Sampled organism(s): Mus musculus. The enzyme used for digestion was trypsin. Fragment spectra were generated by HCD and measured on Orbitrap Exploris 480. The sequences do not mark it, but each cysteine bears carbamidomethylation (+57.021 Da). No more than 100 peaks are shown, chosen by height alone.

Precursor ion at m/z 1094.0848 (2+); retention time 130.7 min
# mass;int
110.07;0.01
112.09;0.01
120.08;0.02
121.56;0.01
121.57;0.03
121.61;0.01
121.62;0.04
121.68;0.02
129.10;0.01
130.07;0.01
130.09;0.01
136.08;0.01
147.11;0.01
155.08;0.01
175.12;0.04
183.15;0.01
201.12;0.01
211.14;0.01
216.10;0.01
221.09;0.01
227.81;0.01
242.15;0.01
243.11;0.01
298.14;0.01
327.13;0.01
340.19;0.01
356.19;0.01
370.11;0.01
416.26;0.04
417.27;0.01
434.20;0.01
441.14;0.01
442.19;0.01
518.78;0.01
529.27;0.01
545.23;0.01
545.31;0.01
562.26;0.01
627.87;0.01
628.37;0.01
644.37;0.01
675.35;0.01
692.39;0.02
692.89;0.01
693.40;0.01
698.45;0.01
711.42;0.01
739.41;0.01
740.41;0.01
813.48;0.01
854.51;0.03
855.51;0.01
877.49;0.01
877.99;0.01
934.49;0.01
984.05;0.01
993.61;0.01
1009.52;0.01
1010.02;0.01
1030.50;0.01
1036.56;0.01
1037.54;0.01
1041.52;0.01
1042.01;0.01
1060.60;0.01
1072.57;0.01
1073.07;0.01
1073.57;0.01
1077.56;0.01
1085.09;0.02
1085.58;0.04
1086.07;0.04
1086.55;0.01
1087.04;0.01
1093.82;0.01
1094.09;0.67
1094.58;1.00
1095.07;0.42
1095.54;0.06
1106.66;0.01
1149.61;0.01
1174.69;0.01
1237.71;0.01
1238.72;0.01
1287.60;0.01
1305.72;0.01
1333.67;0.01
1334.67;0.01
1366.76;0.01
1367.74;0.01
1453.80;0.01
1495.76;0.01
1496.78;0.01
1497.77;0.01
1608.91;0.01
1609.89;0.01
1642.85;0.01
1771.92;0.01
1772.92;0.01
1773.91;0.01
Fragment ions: y1 at 175.12, y4 at 416.26, y5 at 545.31, y6 at 644.37, y8 at 854.51, y11 2+ at 627.87, y12 2+ at 692.39, y15 2+ at 877.49, y16 2+ at 934.49, y17 2+ at 984.05, b2 at 221.09, b4 at 434.20, b5 at 562.26, b6 at 675.35, b11 at 1333.67, b14 at 1642.85, b15 at 1771.92, y10-NH3 at 1106.66, y11-NH3 at 1237.71, y12-NH3 at 1366.76, p-H2O 2+ at 1085.09, p-NH3 2+ at 1085.58, p 2+ at 1094.09, int(PL-CO) at 183.15, int(PL) at 211.14, int(QL) at 242.15, int(NQ) at 243.11, int(NQL) at 356.19, imm. R-NH3 at 112.09, imm. Y at 136.08, y4 isotope at 417.27, y11 2+ isotope at 628.37, y12 2+ isotope at 692.89, y12 2+ 2nd isotope at 693.40, y8 isotope at 855.51, y15 2+ isotope at 877.99, y11-NH3 isotope at 1238.72, b11 isotope at 1334.67, b15 isotope at 1772.92, b15 2nd isotope at 1773.91
Match: YGVNQLEEMLRPLVEAGLR, 99%
PTMs: none | Formula: C96H159N27O29S | Calculated monoisotopic mass: 2186.1518 Da | Precursor error: +1.5 ppm | Share of listed intensity explained: 36% | Bonds covered: 12 of 18 | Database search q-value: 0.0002 | Protein's organism: Mus musculus | Precursor neutral mass: 2186.155 Da